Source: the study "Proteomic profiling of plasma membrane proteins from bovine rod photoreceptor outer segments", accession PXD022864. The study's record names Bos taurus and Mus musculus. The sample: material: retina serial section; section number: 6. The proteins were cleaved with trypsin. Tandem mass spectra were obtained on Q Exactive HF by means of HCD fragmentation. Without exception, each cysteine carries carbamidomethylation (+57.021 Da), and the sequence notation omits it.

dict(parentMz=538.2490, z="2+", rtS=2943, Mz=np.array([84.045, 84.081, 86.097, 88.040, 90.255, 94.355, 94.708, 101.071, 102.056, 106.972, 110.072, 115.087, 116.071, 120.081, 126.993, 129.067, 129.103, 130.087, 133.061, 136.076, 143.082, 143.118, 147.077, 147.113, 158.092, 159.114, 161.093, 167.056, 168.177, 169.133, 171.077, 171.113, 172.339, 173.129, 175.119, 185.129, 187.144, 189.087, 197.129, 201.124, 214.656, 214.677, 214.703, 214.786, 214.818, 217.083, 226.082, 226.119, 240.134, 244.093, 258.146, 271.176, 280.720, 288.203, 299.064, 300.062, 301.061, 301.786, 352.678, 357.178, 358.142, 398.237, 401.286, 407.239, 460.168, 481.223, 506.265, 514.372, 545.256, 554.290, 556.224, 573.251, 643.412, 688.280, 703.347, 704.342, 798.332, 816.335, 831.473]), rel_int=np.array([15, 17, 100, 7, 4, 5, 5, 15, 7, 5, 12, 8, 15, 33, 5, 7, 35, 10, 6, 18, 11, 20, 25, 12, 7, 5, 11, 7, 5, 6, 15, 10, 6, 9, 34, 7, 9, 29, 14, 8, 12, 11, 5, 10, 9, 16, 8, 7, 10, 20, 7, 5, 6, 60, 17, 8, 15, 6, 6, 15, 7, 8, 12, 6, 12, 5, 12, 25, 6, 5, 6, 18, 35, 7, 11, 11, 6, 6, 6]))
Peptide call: SEENIDQLAG (confidence 0.99)
Elemental formula: C43H70N12O20 | Precursor mass error: +0.5 ppm | Explained intensity: 29% | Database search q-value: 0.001 | Organism: Mus musculus | Observed mass: 1074.483 Da
Identified fragments: y2 147.077 | b2 217.083 | b4 460.168 | b5 573.251 | b6 688.280 | b7 816.335 | y2-H2O 129.067 | b5-NH3 556.224 | b7-H2O 798.332 | a2 189.087 | a5 545.256 | internal-ENI 357.178 | imm(E-H2O) 84.045 | imm(L/I) 86.097 | imm(D) 88.040 | imm(Q) 101.071 | imm(E) 102.056